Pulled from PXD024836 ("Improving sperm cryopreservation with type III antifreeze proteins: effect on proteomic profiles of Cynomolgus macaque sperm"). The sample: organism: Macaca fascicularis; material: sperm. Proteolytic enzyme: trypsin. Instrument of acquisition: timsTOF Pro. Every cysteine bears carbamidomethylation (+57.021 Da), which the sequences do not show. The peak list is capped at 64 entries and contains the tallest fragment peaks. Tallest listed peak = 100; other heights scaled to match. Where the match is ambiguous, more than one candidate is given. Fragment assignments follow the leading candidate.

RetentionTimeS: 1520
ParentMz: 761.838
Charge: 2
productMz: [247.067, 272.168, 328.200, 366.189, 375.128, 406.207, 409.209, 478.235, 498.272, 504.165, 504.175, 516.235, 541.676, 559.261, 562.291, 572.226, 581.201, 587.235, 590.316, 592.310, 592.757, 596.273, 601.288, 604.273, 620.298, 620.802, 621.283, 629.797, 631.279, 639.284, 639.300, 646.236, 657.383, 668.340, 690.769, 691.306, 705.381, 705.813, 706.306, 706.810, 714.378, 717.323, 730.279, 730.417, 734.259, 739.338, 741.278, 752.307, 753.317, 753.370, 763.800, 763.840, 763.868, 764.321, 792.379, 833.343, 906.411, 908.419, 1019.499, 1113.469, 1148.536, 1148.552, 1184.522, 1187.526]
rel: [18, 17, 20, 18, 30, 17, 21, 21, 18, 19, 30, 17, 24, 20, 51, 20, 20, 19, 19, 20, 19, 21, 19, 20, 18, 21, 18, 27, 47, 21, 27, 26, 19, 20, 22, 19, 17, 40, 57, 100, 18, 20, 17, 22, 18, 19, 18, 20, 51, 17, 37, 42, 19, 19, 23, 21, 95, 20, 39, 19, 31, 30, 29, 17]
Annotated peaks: 590.32 y5, 906.41 y8, 1019.50 y9, 1148.55 y10, 247.07 b2, 375.13 b3, 504.18 b4, 629.80 y11-H2O²⁺, 753.32 prec-NH3²⁺
Top hit: DMQQ(deam)LDSNLNSTR - about even, 55%
Observed mass: 1521.661 Da